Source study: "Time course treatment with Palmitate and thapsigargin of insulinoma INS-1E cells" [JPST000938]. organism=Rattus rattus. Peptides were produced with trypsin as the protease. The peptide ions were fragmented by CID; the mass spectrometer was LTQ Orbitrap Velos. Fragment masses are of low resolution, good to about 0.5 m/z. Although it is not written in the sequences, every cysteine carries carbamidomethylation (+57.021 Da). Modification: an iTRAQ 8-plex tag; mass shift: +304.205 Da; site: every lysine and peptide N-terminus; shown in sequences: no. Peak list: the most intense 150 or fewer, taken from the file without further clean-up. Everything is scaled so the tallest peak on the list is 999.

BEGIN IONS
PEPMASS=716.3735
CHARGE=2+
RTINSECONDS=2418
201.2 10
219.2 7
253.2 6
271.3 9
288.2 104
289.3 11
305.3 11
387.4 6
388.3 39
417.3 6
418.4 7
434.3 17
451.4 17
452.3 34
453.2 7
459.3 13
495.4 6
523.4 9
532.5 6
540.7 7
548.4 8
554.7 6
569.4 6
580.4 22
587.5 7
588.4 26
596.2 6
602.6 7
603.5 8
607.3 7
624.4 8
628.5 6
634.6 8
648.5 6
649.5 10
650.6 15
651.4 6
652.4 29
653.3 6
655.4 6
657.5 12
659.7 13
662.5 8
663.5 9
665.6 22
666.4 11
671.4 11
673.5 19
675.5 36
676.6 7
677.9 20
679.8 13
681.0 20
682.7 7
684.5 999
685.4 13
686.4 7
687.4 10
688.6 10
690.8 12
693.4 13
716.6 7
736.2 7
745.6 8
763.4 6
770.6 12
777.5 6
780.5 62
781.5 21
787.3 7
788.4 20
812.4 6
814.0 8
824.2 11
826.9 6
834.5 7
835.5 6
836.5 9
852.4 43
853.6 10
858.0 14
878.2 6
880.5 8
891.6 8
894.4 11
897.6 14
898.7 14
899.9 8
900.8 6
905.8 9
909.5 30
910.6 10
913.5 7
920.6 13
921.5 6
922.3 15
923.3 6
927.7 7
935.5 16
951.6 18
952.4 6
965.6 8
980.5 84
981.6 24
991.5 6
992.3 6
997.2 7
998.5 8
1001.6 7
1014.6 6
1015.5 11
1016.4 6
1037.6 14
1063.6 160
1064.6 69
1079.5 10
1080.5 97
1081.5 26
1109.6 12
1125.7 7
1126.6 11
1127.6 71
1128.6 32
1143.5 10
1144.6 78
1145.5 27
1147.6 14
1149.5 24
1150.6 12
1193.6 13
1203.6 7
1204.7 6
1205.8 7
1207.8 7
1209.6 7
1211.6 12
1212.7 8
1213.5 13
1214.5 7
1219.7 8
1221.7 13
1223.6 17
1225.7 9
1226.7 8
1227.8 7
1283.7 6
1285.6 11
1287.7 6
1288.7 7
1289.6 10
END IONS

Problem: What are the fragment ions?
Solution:
* 288.2 = y2
* 980.5 = y8
* 1144.6 = b7
* 1127.6 = b7-NH3
* 780.5 = y6
* 852.4 = b5
* 675.5 = y5-H2O
* 452.3 = b1
* 1128.6 = b7-NH3 13C
* 909.5 = y7
* 652.4 = b3
* 1145.5 = b7 13C
* 981.6 = y8 13C
* 580.4 = y4
* 781.5 = y6 13C
* 910.6 = y7 13C
* 853.6 = b5 13C
* 453.2 = b1 13C
* 676.6 = y5-H2O 13C
* 653.3 = b3 13C

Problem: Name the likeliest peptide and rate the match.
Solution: M[+15.9949]AESLYEIR
How sure: 0.99